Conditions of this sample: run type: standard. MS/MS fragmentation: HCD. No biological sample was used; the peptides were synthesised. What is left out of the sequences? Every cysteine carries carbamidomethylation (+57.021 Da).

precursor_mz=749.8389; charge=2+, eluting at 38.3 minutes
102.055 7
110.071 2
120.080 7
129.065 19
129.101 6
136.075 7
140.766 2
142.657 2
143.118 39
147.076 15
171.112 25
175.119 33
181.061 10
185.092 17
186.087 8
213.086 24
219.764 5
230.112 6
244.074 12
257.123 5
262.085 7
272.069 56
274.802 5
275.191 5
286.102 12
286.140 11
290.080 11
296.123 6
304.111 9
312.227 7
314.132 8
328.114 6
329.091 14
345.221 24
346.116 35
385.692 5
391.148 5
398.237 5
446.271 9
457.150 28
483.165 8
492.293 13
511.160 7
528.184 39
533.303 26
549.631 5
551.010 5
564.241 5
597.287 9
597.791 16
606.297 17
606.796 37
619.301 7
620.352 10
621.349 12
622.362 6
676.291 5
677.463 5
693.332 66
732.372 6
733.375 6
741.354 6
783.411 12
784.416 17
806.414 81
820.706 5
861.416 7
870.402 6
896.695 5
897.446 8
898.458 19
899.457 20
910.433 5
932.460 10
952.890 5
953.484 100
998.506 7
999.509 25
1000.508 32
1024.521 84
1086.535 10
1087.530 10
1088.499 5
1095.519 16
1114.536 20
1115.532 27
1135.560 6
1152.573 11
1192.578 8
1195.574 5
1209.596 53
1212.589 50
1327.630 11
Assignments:
mz,ion
102.055,a(1)
120.080,F immonium
143.118,internal GL-CO
171.112,internal GL
175.119,y(1)
186.087,internal GQ
257.123,internal GQA
262.085,a(2)
272.069,b(2)-H2O
290.080,b(2)
329.091,b(3)-H2O
345.221,y(3)
346.116,internal CGQ
446.271,y(4)
457.150,b(4)-H2O
528.184,b(5)-H2O
533.303,y(5)
693.332,y(6)
806.414,y(7)
953.484,y(8)
1024.521,y(9)
1135.560,y(10)-NH3
1152.573,y(10)
1192.578,y(11)-NH3
1209.596,y(11)
Putative peptide: ECGQAFLCSTGLR
Est. probability: 99%
Modified residues: only the fixed ones
Molecular formula: C61H99N19O21S2
Cleavages seen: 10 of 12
Observed mass: 1497.663 Da
Order not fixed by the main ion series: E1-C2, G11-L12